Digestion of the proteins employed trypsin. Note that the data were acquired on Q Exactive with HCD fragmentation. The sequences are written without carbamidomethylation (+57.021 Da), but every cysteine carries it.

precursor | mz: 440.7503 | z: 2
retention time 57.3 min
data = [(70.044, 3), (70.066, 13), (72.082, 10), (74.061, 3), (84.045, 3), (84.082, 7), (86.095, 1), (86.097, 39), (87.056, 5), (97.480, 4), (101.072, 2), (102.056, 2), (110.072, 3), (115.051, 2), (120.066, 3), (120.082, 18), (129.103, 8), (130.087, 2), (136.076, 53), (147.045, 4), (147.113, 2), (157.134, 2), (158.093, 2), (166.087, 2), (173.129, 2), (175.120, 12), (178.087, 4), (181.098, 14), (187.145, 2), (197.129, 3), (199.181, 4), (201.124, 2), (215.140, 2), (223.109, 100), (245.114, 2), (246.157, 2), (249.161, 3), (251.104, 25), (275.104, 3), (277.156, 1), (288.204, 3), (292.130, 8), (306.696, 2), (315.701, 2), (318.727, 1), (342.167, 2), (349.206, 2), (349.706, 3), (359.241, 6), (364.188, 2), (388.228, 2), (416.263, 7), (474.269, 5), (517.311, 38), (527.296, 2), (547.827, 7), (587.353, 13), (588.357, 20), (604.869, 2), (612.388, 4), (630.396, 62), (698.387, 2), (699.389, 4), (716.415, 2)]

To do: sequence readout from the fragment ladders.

Precursor at m/z 440.7503 and 2+, hence neutral mass 879.486 Da.

y series (read from the C-terminus; start 19.018, water plus a proton):
y1 175.120: +156.102 = R
y2 288.204: +113.084 = L/I
y3 416.263: +128.059 = Q
y4 517.311: +101.048 = T
y5 630.396: +113.085 = L/I
From the end of the y ladder to the whole peptide (MH+): 250.10 = a gap that fits S + Y (order open)

b series (read from the N-terminus; start 1.007, a proton):
b2 251.104: +250.097 = a gap that fits S + Y (order open)
b3 364.188: +113.084 = L/I

The steps fix [gap 250.097]LTQLR, where a mass stands for residues that they leave open. Any L could be I.

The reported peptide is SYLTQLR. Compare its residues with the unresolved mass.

- SY: calculated 250.095, observed 250.097
Calculated mass 879.481 Da; observed 879.486 Da.

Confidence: 90%
Peak labels: a2+ = 223.109 | y5+ = 630.396 | Imm-Y = 136.076 | Imm-L/I = 86.097 | y4+ = 517.311 | b2+ = 251.104 | y1+ = 175.120 | y3+ = 416.263 | y5-H2O+ = 612.388 | Imm-T = 74.061 | y2+ = 288.204 | internal-LT-H2O = 197.129 | Imm-Q-NH3 = 84.045 | internal-YL-CO = 249.161 | internal-LT = 215.140 | Imm-Q = 101.072 | y5-H2O++ = 306.696 | b3+ = 364.188 | y6-H2O++ = 388.228 | internal-LT-CO = 187.145 | y1-NH3+ = 158.093 | y5++ = 315.701 | internal-YL = 277.156